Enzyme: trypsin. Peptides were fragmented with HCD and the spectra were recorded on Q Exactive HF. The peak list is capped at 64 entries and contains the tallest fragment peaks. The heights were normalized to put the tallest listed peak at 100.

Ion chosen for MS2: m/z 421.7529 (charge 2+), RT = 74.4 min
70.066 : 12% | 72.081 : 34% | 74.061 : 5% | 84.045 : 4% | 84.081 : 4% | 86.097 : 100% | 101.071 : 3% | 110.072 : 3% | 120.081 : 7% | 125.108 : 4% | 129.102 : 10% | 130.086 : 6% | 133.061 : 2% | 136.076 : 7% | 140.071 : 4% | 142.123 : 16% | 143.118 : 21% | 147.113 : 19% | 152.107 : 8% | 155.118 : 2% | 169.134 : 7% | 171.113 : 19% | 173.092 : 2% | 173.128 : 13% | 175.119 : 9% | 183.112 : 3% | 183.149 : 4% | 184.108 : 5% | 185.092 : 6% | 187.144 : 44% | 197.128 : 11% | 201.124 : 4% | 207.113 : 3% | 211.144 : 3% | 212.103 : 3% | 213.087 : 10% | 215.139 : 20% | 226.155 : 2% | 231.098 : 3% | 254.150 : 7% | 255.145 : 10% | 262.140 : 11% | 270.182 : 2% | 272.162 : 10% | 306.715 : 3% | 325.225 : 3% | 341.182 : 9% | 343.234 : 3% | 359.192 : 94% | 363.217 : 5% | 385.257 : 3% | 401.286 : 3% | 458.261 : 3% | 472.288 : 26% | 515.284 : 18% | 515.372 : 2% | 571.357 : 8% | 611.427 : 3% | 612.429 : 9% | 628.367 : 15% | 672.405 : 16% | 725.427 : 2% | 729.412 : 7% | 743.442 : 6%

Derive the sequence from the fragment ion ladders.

The precursor's neutral mass is 841.491 Da, given m/z 421.7529 and charge 2+.

y ions: C-terminus first, starting mass water plus a proton (19.018):
y1 147.113: +128.095 = K
y2 262.140: +115.027 = D
y3 359.192: +97.052 = P
y4 458.261: +99.069 = V
y5 515.284: +57.023 = G
y6 628.367: +113.083 = L/I
y7 729.412: +101.045 = T
Last y ion to MH+: 113.09 = L/I

LTIGVPDK matches; calculated mass 841.491 Da. These steps cannot tell L from I.

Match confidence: secure
Fragment assignments: 86.097 = Imm-L/I; 359.192 = y3; 187.144 = a2; 72.081 = Imm-V; 215.139 = b2; 147.113 = y1; 515.284 = y5; 628.367 = y6; 70.066 = Imm-P; 197.128 = b2-18; 262.140 = y2; 213.087 = int(PD); 129.102 = y1-18; 341.182 = y3-18; 254.150 = int(GVP); 729.412 = y7; 130.086 = y1-17; 185.092 = int(PD-28); 74.061 = Imm-T; 84.081 = Imm-K-17; 458.261 = y4; 270.182 = int(IGV)
Another precursor seems to contribute: VATVSLPR (2+, m/z 421.76): 171.113 = b2; 175.119 = y1; 272.162 = b3; 385.257 = y3; 472.288 = y4; 571.357 = y5; 672.405 = y6; 743.442 = y7